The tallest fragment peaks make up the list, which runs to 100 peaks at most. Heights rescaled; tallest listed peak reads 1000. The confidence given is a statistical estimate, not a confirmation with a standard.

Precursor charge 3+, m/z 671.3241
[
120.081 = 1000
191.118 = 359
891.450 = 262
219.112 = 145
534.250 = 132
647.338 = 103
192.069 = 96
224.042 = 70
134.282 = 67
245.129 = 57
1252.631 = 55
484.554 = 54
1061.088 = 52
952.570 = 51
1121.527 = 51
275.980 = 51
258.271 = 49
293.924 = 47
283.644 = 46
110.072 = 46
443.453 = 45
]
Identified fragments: 534.250 = y4; 647.338 = y5; 891.450 = y7; 1252.631 = y10; 219.112 = b2; 1121.527 = b10; 191.118 = a2; 245.129 = PF internal; 110.072 = immonium H; 120.081 = immonium F
Candidate: AFGM(ox)TVHVFDPFLTEER
Match probability: 0.90
Mods: oxidation on M4
Chemical formula: C92H134N22O27S
Calculated mass: 2010.9509 Da
Error: -0.2 ppm
Explained intensity: 78%
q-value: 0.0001
Protein match: D-3-phosphoglycerate dehydrogenase (serA, P35136)
Organism: Bacillus subtilis
Observed mass: 2010.950 Da
Residues whose order the peaks leave open: A1-F2, G3-H7, V8-D10, P11-F12, T14-R17

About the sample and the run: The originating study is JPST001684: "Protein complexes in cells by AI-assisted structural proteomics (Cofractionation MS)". The specimen is from Bacillus subtilis subsp. subtilis str. 168. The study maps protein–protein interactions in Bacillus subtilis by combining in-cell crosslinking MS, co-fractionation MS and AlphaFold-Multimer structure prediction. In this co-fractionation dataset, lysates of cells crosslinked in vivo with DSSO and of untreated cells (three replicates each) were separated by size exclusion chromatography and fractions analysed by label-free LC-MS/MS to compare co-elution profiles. Experimental condition: strain: 168. Digestion of the proteins employed trypsin. Spectra from Q Exactive.